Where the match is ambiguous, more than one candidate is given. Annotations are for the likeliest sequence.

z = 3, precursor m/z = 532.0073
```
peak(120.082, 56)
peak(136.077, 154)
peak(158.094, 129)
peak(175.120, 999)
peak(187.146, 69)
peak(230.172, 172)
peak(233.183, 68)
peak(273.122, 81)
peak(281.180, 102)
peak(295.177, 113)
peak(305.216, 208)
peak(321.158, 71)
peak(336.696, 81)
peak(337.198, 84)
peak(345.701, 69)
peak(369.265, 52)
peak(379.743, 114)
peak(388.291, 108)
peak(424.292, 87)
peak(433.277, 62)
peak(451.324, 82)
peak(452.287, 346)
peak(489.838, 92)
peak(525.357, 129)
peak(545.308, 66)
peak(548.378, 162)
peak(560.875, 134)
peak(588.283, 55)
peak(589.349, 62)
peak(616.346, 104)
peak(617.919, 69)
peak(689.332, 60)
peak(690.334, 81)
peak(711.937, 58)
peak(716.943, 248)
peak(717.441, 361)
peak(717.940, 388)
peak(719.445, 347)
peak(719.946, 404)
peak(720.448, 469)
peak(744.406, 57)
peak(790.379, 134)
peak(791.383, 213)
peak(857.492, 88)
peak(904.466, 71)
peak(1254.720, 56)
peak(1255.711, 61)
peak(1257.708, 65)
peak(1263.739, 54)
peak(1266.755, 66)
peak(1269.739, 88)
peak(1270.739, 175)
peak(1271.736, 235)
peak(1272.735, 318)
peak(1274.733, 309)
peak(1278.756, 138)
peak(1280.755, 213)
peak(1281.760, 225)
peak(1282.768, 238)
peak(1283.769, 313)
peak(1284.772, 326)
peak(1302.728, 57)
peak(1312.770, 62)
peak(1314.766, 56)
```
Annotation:
ion	m/z
y1 +R	175.120
y5	545.308
y6 +A	616.346
y7 +Q	744.406
y8 +L	857.492
b1(2+) +[TMTpro]-K[TMTpro]	369.265
b3(2+) +LQ	489.838
b4(2+) +A	525.357
b5(2+) +A	560.875
y1-17	158.094
y2-17	273.122
cleaved tag	305.216
Proposed sequence: [TMTpro]-K[TMTpro]LQAALADR
Match confidence: very high, 99%
PTMs: a TMTpro tag on the N-terminus and a TMTpro tag on K1 | Formula: C58[13C]14H126N16[15N]4O19 | Precursor error: +8.9 ppm | Bonds covered: 6 of 8 | Source protein: Disintegrin and metalloproteinase domain-containing protein 15 (Adam15, O88839) | Species: Mus musculus | Precursor neutral mass: 1593.000 Da | Residues whose order the peaks leave open: L6-D8

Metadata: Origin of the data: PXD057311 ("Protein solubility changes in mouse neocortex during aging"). The biological material was derived from Mus musculus. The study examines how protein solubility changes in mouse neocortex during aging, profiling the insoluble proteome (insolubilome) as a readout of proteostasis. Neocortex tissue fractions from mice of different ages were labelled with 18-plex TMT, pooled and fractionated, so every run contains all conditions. Sample details: run type: fraction series; material: neocortex; fraction: basic pH fraction 20. The protease used was trypsin. Fragmentation by HCD; spectra measured on Orbitrap Exploris 480.